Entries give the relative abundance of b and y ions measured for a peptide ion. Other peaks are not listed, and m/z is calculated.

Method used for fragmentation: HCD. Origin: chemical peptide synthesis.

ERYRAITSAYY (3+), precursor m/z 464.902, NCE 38
[1048.553,10] [b9]
[977.516,9] [b8]
[944.484,2] [y8]
[606.312,8] [b10++]
[605.315,2] [b4]
[524.780,53] [b9++]
[489.262,75] [b8++]
[445.746,13] [b7++]
[395.222,4] [b6++]
[345.145,7] [y2]
[338.680,6] [b5++]
[303.161,9] [b4++]
[286.151,5] [b2]
[182.081,100] [y1]

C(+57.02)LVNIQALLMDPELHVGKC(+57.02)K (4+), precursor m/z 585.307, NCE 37
[1313.634,10] [y11]
[1182.594,10] [y10]
[1067.567,37] [y9]
[841.471,17] [y7]
[799.413,16] [b7]
[728.387,34] [y6]
[728.376,34] [b6]
[713.863,15] [y12++]
[657.321,19] [y11++]
[600.317,31] [b5]
[591.800,18] [y10++]
[591.328,21] [y5]
[534.287,100] [y9++]
[492.260,26] [y4]
[487.233,59] [b4]
[373.190,24] [b3]
[364.697,16] [y6++]
[307.143,21] [y2]
[274.122,30] [b2]
[147.113,19] [y1]

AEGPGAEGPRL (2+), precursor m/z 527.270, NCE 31
[853.453,100] [y9]
[796.431,33] [y8]
[699.378,81] [y7]
[642.357,30] [y6]
[571.320,65] [y5]
[442.277,56] [y4]
[427.230,58] [y9++]
[412.183,8] [b5]
[398.719,100] [y8++]
[385.256,9] [y3]
[355.161,4] [b4]
[286.164,3] [y5++]
[258.108,11] [b3]
[201.087,40] [b2]

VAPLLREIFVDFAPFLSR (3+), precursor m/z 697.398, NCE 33
[1471.831,2] [b13]
[1400.794,1] [b12]
[1253.725,9] [b11]
[1198.625,4] [y10]
[1138.698,2] [b10]
[1051.557,6] [y9]
[1039.630,9] [b9]
[996.059,4] [y17++]
[960.541,38] [y16++]
[952.489,26] [y8]
[912.014,3] [y15++]
[892.561,6] [b8]
[855.472,5] [y14++]
[837.462,23] [y7]
[798.930,1] [y13++]
[779.477,3] [b7]
[690.393,24] [y6]
[650.435,1] [b6]
[627.366,1] [b11++]
[619.356,100] [y5]
[522.303,13] [y4]
[520.319,1] [b9++]
[446.784,1] [b8++]
[419.235,1] [y7++]
[381.250,1] [b4]
[375.235,7] [y3]
[345.700,3] [y6++]
[310.182,30] [y5++]
[268.166,2] [b3]
[262.151,3] [y2]
[175.119,7] [y1]
[171.113,11] [b2]

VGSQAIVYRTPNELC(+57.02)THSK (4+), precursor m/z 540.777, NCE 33
[1186.552,3] [y10]
[1085.504,4] [y9]
[988.452,2] [y8]
[958.986,2] [y16++]
[895.449,58] [b16++]
[894.957,50] [y15++]
[874.409,7] [y7]
[859.438,49] [y14++]
[802.896,100] [y13++]
[764.910,1] [b14++]
[753.362,55] [y12++]
[745.366,27] [y6]
[671.830,12] [y11++]
[643.846,1] [b12++]
[632.282,48] [y5]
[573.294,1] [y14+++]
[556.309,7] [b6]
[543.256,1] [y9++]
[538.298,7] [b10++]
[535.600,3] [y13+++]
[472.251,17] [y4]
[443.225,14] [b5]
[373.187,5] [y6++]
[372.188,5] [b4]
[371.204,17] [y3]
[316.645,5] [y5++]
[249.127,1] [y6+++]
[244.129,4] [b3]
[234.145,15] [y2]
[157.097,24] [b2]
[147.113,5] [y1]

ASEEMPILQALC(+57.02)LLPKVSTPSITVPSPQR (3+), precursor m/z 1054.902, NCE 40
[1820.064,4] [y17]
[1706.980,12] [y16]
[1593.896,100] [y15]
[1496.843,6] [y14]
[1368.748,22] [y13]
[1269.680,36] [y12]
[1182.648,13] [y11]
[1082.612,36] [y20++]
[1081.600,57] [y10]
[984.547,7] [y9]
[910.536,7] [y17++]
[897.515,8] [y8]
[797.452,14] [y15++]
[784.431,24] [y7]
[683.383,17] [y6]
[584.315,71] [y5]
[548.202,6] [b5]
[487.262,6] [y4]
[417.162,38] [b4]
[400.230,17] [y3]
[288.119,26] [b3]
[175.119,32] [y1]
[159.076,26] [b2]

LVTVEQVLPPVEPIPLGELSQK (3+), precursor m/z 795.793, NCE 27
[1081.625,31] [y10]
[882.529,31] [b8]
[871.488,100] [y8]
[774.436,8] [y7]
[769.445,19] [b7]
[752.424,61] [y14++]
[670.377,8] [b6]
[661.352,10] [y6]
[542.318,7] [b5]
[541.316,12] [y10++]
[436.248,60] [y8++]
[314.207,5] [b3]
[213.160,9] [b2]
[147.113,7] [y1]

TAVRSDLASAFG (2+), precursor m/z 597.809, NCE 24
[1022.527,1] [y10]
[972.511,100] [b10]
[923.458,1] [y9]
[901.474,15] [b9]
[814.442,14] [b8]
[743.405,5] [b7]
[630.321,2] [b6]
[560.293,6] [b11++]
[486.759,13] [b10++]
[452.214,2] [y5]
[451.241,13] [b9++]
[428.262,1] [b4]
[407.725,4] [b8++]
[381.177,3] [y4]
[294.145,5] [y3]
[272.160,1] [b3]
[223.108,63] [y2]
[173.092,3] [b2]

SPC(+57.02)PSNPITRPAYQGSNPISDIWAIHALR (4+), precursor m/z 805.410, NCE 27
[1569.748,2] [b14]
[1391.779,7] [y12]
[1305.624,3] [b24++]
[1288.690,5] [y23++]
[1183.622,12] [y21++]
[1181.643,64] [y10]
[1177.066,13] [b22++]
[1120.524,31] [b21++]
[1110.536,6] [b10]
[1094.611,19] [y9]
[1063.010,3] [b20++]
[1055.047,6] [y19++]
[1019.494,10] [b19++]
[1015.506,2] [b28+++]
[1012.182,17] [y27+++]
[1006.521,10] [y18++]
[979.584,11] [y8]
[977.812,4] [b27+++]
[962.952,3] [b18++]
[958.839,77] [y26+++]
[926.488,9] [y25+++]
[914.426,100] [b17++]
[897.477,5] [y24+++]
[889.471,3] [y16++]
[866.500,97] [y7]
[859.463,29] [y23+++]
[857.404,11] [b16++]
[827.112,2] [y22+++]
[825.442,3] [y15++]
[813.888,10] [b15++]
[796.931,17] [y14++]
[789.417,4] [y21+++]
[785.378,19] [b14++]
[753.415,5] [y13++]
[721.348,8] [b13++]
[696.393,33] [y12++]
[680.420,56] [y6]
[643.250,15] [b6]
[639.817,3] [b12++]
[609.383,38] [y5]
[604.298,12] [b11++]
[593.316,4] [y16+++]
[591.325,13] [y10++]
[555.772,6] [b10++]
[547.809,3] [y9++]
[529.208,5] [b5]
[496.299,41] [y4]
[490.295,17] [y8++]
[442.175,2] [b4]
[433.753,33] [y7++]
[359.240,18] [y3]
[345.123,38] [b3]
[340.714,8] [y6++]
[305.195,7] [y5++]
[288.203,8] [y2]
[248.653,9] [y4++]
[185.092,18] [b2]
[175.119,12] [y1]

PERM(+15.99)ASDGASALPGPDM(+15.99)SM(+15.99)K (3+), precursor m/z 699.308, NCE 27
[1202.547,15] [b12]
[1089.463,24] [b11]
[1018.426,2] [b10]
[1007.454,4] [y9]
[931.394,4] [b9]
[894.370,100] [y8]
[860.357,3] [b8]
[803.335,9] [b7]
[797.317,11] [y7]
[740.295,9] [y6]
[688.308,4] [b6]
[601.777,6] [b12++]
[601.276,4] [b5]
[545.235,32] [b11++]
[528.216,7] [y4]
[509.717,36] [b10++]
[504.230,10] [y9++]
[466.201,18] [b9++]
[447.688,79] [y8++]
[430.682,7] [b8++]
[402.171,6] [b7++]
[370.651,5] [y6++]
[227.103,3] [b2]
[147.113,2] [y1]

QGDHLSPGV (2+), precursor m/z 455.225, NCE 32
[792.363,10] [b8]
[781.384,2] [y8]
[638.289,24] [b6]
[551.257,12] [b5]
[438.173,6] [b4]
[396.685,2] [b8++]
[368.175,1] [b7++]
[359.193,7] [y4]
[319.648,3] [b6++]
[301.114,1] [b3]
[276.132,1] [b5++]
[272.160,100] [y3]
[186.087,1] [b2]
[175.108,7] [y2]
[118.086,22] [y1]

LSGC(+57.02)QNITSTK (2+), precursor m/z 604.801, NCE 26
[1095.510,57] [y10]
[1062.488,1] [b10]
[1008.478,100] [y9]
[961.441,2] [b9]
[951.456,21] [y8]
[874.409,6] [b8]
[791.426,43] [y7]
[773.361,11] [b7]
[663.367,32] [y6]
[660.277,9] [b6]
[549.324,12] [y5]
[548.259,76] [y10++]
[546.234,5] [b5]
[504.743,54] [y9++]
[476.232,24] [y8++]
[436.240,59] [y4]
[418.175,8] [b4]
[396.217,2] [y7++]
[335.193,39] [y3]
[275.166,5] [y5++]
[258.145,4] [b3]
[248.160,13] [y2]
[201.123,47] [b2]
[147.113,11] [y1]